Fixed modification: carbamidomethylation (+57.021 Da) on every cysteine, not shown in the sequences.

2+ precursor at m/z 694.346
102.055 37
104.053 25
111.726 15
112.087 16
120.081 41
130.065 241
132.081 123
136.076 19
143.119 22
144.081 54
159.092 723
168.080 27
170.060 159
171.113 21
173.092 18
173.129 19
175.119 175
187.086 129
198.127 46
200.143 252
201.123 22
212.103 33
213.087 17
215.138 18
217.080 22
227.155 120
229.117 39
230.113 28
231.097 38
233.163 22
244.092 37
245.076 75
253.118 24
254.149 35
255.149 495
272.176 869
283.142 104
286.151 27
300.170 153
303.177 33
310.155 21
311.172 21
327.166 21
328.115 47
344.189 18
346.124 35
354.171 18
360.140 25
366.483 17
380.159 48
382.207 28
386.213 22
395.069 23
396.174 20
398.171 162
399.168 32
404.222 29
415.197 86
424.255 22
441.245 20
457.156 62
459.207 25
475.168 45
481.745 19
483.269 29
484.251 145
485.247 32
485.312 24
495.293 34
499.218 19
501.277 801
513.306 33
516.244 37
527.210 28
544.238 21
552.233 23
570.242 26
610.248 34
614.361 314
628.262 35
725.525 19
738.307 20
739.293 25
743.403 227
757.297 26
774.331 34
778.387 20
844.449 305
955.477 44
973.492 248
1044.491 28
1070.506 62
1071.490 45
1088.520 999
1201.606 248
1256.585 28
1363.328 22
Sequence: WLDETEIPTQR - 0.99
Theoretical neutral mass: 1386.6779 Da
Share of listed intensity explained: 67%
Backbone bonds with an ion: 10 of 10
Order taken from the database: none
What each peak is:
E immonium	102.055
R-NH3 immonium	112.087
W immonium	159.092
y1	175.119
internal LD-CO	201.123
internal TQ-H2O	212.103
internal ET-H2O	213.087
internal DE-CO	217.080
internal LD	229.117
internal TQ	230.113
internal ET	231.097
internal DE	245.076
a2	272.176
y2-NH3	286.151
b2	300.170
y2	303.177
internal PTQ	327.166
internal DET-H2O	328.115
internal DET	346.124
internal ETE	360.140
y3-H2O	386.213
y3	404.222
b3	415.197
internal LDET	459.207
internal DETE	475.168
y4-H2O	483.269
y4-NH3	484.251
y4	501.277
a4	516.244
b4	544.238
y5	614.361
y6	743.403
b6	774.331
y7	844.449
y8-H2O	955.477
y8	973.492
y9-H2O	1070.506
y9-NH3	1071.490
y9	1088.520
y10	1201.606

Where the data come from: Peptides were produced with trypsin as the protease. MS/MS on Q Exactive HF, fragmentation by HCD.